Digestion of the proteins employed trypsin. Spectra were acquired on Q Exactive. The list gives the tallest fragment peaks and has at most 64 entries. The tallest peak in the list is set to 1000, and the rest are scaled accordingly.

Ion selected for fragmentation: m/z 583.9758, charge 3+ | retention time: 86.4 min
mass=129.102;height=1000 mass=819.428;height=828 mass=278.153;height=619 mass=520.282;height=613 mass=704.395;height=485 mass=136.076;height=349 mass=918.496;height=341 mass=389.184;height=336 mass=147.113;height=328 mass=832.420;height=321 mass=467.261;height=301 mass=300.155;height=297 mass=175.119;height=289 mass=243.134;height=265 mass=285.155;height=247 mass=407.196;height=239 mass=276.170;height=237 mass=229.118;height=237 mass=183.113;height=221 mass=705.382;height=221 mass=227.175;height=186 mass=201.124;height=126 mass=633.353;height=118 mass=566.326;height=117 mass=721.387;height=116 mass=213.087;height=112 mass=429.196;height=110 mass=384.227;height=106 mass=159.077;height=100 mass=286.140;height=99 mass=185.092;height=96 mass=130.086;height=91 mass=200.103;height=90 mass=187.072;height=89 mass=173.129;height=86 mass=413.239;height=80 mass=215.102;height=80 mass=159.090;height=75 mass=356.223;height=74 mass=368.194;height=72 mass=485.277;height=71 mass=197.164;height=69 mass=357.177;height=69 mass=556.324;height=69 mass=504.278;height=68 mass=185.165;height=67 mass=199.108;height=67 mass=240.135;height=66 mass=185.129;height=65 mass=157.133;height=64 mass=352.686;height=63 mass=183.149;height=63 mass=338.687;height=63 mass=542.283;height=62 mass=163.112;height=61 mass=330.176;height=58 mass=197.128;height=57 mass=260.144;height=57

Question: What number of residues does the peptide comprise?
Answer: Number of residues: 15.

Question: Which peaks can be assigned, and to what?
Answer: 129.10 y1-H2O+ | 130.09 y1-NH3+ | 147.11 y1+ | 157.13 int AI-CO | 159.08 int DA-CO | 185.13 int AI | 187.07 int DA | 200.10 int AQ | 201.12 int LD-CO | 215.10 int VD | 227.18 int IL | 229.12 int LD | 243.13 int LE | 260.14 y2-H2O+ | 276.17 b2+ | 278.15 y2+ | 286.14 int VDA | 300.16 int DAI | 352.69 b6++ | 389.18 y3-H2O+ | 407.20 y3+ | 413.24 int DAIL | 429.20 int LDEA | 504.28 b4+ | 520.28 y4+ | 704.40 y6+ | 819.43 y7+ | 832.42 b7+ | 918.50 y8+

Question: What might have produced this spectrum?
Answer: FKLDEAQVDAILEMK
ID confidence: 0.99

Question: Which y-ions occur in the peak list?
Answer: y1, y2, y3, y4, y6, y7 and y8.

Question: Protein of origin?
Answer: DNA topoisomerase (ATP-hydrolyzing) (MXAN_2485, Q1D9G9), residues 468 to 482.

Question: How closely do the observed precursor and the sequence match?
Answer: The theoretical m/z is 583.9746, which gives an error of +2.1 ppm.

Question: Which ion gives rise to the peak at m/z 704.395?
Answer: The ion observed at m/z 704.395 is y6+. It represents the last 6 residues (AILEMK), charge 1+.